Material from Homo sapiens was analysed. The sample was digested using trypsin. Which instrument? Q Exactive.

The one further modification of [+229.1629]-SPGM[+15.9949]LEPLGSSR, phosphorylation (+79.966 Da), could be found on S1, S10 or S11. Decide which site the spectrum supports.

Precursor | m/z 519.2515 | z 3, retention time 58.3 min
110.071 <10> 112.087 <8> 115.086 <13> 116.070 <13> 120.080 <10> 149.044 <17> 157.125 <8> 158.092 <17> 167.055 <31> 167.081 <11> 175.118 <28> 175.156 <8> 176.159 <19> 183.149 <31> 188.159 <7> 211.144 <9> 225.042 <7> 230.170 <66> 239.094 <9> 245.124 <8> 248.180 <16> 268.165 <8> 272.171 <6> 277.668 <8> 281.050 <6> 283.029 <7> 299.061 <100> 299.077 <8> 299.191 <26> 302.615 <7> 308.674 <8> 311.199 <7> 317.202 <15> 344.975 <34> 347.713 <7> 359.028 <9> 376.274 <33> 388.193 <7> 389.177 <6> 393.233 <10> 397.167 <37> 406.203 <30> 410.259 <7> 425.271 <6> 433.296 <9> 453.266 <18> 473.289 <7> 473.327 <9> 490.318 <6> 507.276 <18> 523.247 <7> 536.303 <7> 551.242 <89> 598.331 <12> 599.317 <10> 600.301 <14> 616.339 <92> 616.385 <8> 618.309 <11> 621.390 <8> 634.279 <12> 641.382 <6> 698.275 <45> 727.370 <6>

The residue carrying it is S1: [+229.1629]-S[+79.9663]PGM[+15.9949]LEPLGSSR. A fit to b3 at 551.242, y6 at 616.339 and b4 at 698.275 is obtained with S1 and not with S10. Take b3 at 551.242, y6 at 616.339 and b4 at 698.275: this evidence fits S1 and not S11.

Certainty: high
Ion assignments: 175.12 (y1); 406.20 (y4); 616.34 (y6); 308.67 (y6++); 397.17 (b1); 551.24 (b3); 698.28 (b4); 158.09 (y1-NH3); 245.12 (y2-NH3); 388.19 (y4-H2O); 389.18 (y4-NH3); 598.33 (y6-H2O); 599.32 (y6-NH3); 727.37 (y7-H2O); 453.27 (b3-H3PO4); 600.30 (b4-H3PO4); 634.28 (b4-CH4SO); 523.25 (a3); 268.17 (PLG internal); 112.09 (Imm-R-NH3); 230.17 (cleaved tag)